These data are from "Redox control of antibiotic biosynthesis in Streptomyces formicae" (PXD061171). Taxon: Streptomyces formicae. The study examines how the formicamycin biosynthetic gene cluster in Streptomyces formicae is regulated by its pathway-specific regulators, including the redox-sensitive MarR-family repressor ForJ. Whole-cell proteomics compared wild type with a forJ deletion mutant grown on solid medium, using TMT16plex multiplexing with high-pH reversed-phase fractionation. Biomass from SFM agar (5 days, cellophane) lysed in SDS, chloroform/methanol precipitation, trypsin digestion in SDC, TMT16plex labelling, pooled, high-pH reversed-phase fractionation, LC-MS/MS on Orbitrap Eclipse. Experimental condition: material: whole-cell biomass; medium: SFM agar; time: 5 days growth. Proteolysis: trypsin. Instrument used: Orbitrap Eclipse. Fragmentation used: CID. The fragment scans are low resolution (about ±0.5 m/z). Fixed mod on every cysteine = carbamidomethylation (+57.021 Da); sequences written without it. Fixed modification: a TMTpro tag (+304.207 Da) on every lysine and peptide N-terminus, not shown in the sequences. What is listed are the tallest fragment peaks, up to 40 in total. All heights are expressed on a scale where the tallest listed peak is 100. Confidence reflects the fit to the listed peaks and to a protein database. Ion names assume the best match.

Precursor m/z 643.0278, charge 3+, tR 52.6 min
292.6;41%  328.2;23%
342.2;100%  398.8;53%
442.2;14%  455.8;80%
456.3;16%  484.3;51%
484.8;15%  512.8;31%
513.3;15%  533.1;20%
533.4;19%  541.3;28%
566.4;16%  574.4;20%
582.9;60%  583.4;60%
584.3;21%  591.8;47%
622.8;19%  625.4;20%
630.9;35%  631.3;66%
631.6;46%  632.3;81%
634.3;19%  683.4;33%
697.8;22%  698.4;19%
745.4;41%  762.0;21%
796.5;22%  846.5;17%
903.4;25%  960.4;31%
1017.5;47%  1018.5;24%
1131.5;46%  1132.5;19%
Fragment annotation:
- 292.6: b3++
- 342.2: b4++
- 398.8: b5++
- 442.2: b1+
- 455.8: b6++
- 484.3: b7++
- 512.8: b8++
- 513.3: b2+
- 533.1: y4+
- 541.3: b9++
- 566.4: y11++ or b3-H2O+
- 582.9: b10-H2O++
- 591.8: b10++
- 622.8: y12++
- 632.3: y5+
- 683.4: b4+
- 697.8: b12++
- 745.4: y6+
- 762.0: b13++
- 796.5: b5+
- 846.5: y7+
- 903.4: y8+
- 960.4: y9+
- 1017.5: y10+
- 1018.5: y10+ M+1
- 1131.5: y11+
- 1132.5: y11+ M+1
Top candidate: HAAVLNGGGTIVQETR
Assignment confidence: 99%
PTMs: only the fixed ones; Precursor mass error: +0.4 ppm; Intensity explained: 72%; Backbone bonds with an ion: 13 of 15; Source protein: Aspartyl/glutamyl-tRNA(Asn/Gln) amidotransferase subunit B (gatB, A0A291QGN3); Species: Streptomyces formicae; Precursor neutral mass: 1926.062 Da; Residues the ladder does not order: E14-R16